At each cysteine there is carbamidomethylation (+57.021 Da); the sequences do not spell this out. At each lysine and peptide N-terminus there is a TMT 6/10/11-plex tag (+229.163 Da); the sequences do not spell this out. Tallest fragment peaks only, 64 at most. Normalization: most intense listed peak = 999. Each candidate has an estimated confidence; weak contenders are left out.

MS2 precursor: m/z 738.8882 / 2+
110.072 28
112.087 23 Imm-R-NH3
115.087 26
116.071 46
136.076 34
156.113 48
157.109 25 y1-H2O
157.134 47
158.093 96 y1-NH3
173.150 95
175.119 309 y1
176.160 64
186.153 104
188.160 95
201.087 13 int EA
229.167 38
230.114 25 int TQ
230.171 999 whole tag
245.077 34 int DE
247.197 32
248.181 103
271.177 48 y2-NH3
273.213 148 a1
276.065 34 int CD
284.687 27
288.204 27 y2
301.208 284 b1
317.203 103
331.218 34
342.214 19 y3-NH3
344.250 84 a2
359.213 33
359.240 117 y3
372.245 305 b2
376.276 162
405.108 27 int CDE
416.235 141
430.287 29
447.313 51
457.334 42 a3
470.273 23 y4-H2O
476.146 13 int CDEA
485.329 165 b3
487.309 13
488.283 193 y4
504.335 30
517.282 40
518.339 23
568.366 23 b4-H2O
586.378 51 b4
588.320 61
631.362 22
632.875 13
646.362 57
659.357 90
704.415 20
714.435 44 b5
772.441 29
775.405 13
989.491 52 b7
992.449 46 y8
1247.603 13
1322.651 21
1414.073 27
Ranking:
1. AAITQCDEALR [confident]
PTMs: only the fixed ones
Intensity explained: 64%
Cleavages seen: 9 of 10
From protein: CCR4-NOT transcription complex subunit 10 (EMIHUDRAFT_461640, R1BXE6)
Order not fixed by the main ion series: C6-D7

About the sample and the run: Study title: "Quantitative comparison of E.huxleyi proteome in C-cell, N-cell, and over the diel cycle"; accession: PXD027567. organism=Emiliania huxleyi. The peptides come from proteins digested with trypsin. These are HCD spectra acquired on Q Exactive HF.